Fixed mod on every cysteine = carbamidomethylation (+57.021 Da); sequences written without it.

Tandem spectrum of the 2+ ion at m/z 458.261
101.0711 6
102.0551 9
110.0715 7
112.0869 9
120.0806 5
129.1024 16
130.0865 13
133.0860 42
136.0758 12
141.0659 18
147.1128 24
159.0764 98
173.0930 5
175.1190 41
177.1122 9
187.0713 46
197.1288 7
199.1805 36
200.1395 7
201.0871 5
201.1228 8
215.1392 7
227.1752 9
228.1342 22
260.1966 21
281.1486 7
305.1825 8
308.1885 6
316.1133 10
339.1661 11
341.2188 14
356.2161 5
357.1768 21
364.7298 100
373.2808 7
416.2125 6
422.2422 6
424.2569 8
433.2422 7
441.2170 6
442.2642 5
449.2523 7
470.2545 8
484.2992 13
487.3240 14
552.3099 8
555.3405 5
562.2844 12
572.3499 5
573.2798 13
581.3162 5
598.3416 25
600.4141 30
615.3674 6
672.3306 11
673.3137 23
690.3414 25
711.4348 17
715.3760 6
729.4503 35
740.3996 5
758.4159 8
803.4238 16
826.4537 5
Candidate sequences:
* DAELNILK (very strong, 99%)
Monoisotopic mass: 914.5073 Da
Intensity explained: 36%
Backbone bonds with an ion: 6 of 7
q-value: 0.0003
Protein match: Very large A-kinase anchor protein (CRYBG3, Q68DQ2)
Protein's organism: Homo sapiens
What each peak is: 102.0551 [immonium E] | 129.1024 [y1-H2O] | 130.0865 [y1-NH3] | 147.1128 [y1] | 159.0764 [a2] | 187.0713 [b2] | 260.1966 [y2] | 316.1133 [b3] | 339.1661 [int(ELN-H2O)] | 341.2188 [int(LNI)] | 357.1768 [int(ELN)] | 373.2808 [y3] | 449.2523 [p-H2O 2+] | 487.3240 [y4] | 711.4348 [y6-H2O] | 729.4503 [y6]

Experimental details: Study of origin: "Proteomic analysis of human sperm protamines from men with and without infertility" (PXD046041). The origin of the sample is Homo sapiens. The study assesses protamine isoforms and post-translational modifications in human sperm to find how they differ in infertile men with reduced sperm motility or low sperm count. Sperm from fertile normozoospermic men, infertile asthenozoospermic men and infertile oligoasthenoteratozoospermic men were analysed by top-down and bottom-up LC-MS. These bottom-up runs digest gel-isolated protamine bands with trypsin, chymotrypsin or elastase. The peptides come from proteins digested with trypsin. Measured on Orbitrap Fusion Lumos.